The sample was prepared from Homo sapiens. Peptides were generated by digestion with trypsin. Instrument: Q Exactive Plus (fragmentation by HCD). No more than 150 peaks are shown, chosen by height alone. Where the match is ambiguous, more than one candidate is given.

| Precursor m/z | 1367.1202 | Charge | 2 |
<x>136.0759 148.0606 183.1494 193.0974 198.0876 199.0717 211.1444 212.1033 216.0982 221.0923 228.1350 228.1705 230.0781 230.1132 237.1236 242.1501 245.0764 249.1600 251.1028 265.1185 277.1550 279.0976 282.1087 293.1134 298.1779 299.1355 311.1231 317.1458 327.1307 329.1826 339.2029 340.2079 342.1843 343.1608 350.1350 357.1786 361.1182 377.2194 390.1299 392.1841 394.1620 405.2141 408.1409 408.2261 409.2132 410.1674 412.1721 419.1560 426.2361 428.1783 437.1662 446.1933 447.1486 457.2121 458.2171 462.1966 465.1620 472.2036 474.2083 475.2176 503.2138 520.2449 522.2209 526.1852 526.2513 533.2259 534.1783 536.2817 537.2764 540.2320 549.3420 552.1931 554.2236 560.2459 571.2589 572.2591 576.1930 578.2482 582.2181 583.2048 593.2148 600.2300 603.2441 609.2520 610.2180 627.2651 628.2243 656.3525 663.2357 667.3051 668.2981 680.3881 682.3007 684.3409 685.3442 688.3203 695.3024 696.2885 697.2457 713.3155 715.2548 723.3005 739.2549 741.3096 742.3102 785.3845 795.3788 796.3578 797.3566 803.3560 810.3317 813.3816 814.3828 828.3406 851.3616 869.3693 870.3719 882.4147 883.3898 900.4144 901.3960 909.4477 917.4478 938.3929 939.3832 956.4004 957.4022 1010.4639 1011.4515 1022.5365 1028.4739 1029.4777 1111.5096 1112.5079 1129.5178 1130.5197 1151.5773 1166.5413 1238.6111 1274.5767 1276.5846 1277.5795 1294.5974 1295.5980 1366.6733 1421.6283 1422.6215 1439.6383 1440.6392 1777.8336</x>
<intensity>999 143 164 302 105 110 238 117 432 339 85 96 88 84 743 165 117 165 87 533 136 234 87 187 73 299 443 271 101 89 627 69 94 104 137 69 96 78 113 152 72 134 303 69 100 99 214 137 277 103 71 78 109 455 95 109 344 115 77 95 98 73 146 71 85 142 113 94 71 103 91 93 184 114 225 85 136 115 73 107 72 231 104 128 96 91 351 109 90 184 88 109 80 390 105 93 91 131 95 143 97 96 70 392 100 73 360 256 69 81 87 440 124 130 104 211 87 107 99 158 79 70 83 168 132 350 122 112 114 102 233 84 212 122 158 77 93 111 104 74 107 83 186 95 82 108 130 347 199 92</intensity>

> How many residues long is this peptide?
23 residues.

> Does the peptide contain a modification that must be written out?
Modifications to report: none.

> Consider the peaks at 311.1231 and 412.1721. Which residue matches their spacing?
Measured gap 101.0490 versus residue mass 101.0477: a match to threonine (T).

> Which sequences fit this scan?
1. GYEDYLQSPLQPLMDNLESQTYE (high)

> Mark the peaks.
136.0759 immonium Y | 148.0606 y1 | 193.0974 a2 | 221.0923 b2 | 293.1134 y2-H2O | 298.1779 int(SPL) | 299.1355 int(SQT-H2O) | 311.1231 y2 | 317.1458 int(SQT) | 329.1826 int(LQS) | 339.2029 int(PLQ) | 340.2079 int(PLQ) isotope | 342.1843 int(PLM) | 343.1608 int(DNL) | 350.1350 b3 | 357.1786 int(NLE) | 361.1182 int(MDN) | 390.1299 int(YED-H2O) | 392.1841 int(DYL) | 394.1620 y3-H2O | 405.2141 int(YLQ) | 408.1409 int(YED) | 412.1721 y3 | 426.2361 int(LQSP) | 437.1662 a4 | 447.1486 b4-H2O | 457.2121 int(PLMD) | 458.2171 int(PLMD) isotope | 465.1620 b4 | 472.2036 int(DNLE) | 522.2209 y4-H2O | 540.2320 y4 | 549.3420 int(PLQPL) | 571.2589 int(PLMDN) | 572.2591 int(PLMDN) isotope | 600.2300 a5 | 609.2520 y5-H2O | 610.2180 b5-H2O | 627.2651 y5 | 628.2243 b5 | 684.3409 int(PLMDNL) | 685.3442 int(PLMDNL) isotope | 713.3155 a6 | 723.3005 b6-H2O | 741.3096 b6 | 742.3102 b6 isotope | 851.3616 b7-H2O | 869.3693 b7 | 870.3719 b7 isotope | 938.3929 b8-H2O | 956.4004 b8 | 957.4022 b8 isotope | 1166.5413 b10 | 1276.5846 b11-H2O | 1277.5795 b11-H2O isotope | 1294.5974 b11 | 1295.5980 b11 isotope | 1421.6283 y12-H2O | 1422.6215 y12-NH3 | 1439.6383 y12 | 1440.6392 y12 isotope | 1777.8336 y15

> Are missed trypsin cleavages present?
Count: 0.